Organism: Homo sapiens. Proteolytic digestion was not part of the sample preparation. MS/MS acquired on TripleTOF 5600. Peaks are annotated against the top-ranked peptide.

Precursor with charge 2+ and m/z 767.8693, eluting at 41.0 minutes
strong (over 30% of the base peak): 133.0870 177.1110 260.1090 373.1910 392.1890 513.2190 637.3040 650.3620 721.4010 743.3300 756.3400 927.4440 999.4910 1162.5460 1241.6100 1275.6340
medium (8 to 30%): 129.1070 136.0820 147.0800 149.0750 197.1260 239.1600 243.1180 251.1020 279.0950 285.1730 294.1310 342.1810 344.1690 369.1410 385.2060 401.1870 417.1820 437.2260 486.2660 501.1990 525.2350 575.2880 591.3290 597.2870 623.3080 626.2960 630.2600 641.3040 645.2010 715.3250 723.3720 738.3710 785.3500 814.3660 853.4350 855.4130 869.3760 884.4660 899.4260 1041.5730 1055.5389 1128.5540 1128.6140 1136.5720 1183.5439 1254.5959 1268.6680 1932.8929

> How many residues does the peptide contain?
Residues: 12.

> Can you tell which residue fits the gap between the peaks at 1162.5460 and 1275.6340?
The observed gap, 113.0880, agrees with the residue mass of leucine or isoleucine (L/I), 113.0841.

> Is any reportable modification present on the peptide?
No, nothing to report.

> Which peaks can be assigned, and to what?
147.0800 = y1 | 650.3620 = y5 | 721.4010 = y6 | 884.4660 = y7 | 999.4910 = y8 | 1162.5460 = y9 | 1275.6340 = y10 | 260.1090 = b2 | 373.1910 = b3 | 814.3660 = b6 | 1128.5540 = b9 | 1241.6100 = b10 | 392.1890 = internal-LYD

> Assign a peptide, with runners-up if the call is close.
1) MQLYDYAKDLFQ [almost certain, 99%]

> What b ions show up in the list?
b2, b3, b6, b9 and b10.

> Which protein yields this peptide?
Heparan-sulfate 6-O-sulfotransferase 1 (HS6ST1, O60243), residues 345 to 356.

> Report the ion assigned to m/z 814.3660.
The m/z 814.3660 peak is b6, meaning the first 6 residues (MQLYDY), charge 1+.

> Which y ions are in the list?
y1, y5, y6, y7, y8, y9 and y10.